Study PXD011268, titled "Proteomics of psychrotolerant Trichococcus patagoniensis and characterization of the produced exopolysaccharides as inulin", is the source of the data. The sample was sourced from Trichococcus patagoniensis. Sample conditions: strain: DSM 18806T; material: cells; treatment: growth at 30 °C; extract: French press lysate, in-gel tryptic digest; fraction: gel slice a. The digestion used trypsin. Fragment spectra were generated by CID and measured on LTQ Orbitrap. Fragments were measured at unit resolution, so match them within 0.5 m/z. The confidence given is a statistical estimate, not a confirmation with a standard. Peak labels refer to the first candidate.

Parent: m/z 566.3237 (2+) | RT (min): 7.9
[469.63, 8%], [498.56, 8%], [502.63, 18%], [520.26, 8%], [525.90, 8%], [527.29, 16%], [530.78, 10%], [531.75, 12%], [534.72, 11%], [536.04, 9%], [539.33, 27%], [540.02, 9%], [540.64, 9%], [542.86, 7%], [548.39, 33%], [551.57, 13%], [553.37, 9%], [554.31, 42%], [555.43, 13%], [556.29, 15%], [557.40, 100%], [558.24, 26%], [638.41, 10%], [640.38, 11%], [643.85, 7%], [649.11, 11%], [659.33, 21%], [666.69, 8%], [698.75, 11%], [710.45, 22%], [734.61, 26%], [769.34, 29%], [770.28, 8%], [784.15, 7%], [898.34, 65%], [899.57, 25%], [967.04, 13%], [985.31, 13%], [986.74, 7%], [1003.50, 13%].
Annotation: b4 = 527.29, b5 +L = 640.38, b6 +E = 769.34, b7 +E = 898.34, b8 +S = 985.31, prec-H2O²⁺ = 557.40, b6 M+1 = 770.28
Best match: IRKELEESK
Certainty: 0.98
Mods: none | Calculated monoisotopic mass: 1130.6295 Da | Error: +2.9 ppm | Share of listed intensity explained: 34% | Cleavages seen: 5 of 8 | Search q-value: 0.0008 | Taxon: Trichococcus patagoniensis | Neutral mass: 1130.633 Da | Order taken from the database: I1-E4